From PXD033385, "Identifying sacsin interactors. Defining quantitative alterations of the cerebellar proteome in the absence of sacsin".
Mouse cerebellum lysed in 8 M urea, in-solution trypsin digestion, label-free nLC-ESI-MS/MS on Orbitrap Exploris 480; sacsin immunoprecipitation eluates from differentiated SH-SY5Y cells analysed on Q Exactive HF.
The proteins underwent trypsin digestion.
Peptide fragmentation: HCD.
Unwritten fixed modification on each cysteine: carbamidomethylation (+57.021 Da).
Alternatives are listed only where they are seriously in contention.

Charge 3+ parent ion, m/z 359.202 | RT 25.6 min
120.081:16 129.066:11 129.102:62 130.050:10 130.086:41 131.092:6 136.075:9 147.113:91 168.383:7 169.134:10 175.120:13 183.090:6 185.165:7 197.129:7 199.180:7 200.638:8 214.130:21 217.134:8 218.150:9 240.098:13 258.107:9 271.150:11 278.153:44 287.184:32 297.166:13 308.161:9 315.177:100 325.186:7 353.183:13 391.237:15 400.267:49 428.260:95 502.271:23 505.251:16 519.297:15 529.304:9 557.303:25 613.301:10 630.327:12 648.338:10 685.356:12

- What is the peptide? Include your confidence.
  RGTLEQIMK
Estimated confidence: 0.99

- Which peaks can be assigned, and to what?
  b3 (315.177), b4 (428.260), y1 (147.113), y1-18 (129.102), a4 (400.267), y2 (278.153), y1-17 (130.086), a3 (287.184), b5 (557.303), y4-17 (502.271), b2 (214.130), y4 (519.297), y3 (391.237), int EQ-18 (240.098), b3-18 (297.166), y5-18 (630.327), b6 (685.356), y5 (648.338), a5 (529.304), int EQ (258.107)

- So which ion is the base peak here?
  The peak at m/z 315.177 comes from b3, that is, the first 3 residues (RGT), charge 1+.

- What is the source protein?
  Serine/threonine-protein kinase MARK2 (MARK2, Q7KZI7, Homo sapiens), residues 292 to 300 (shared; other genes: 3).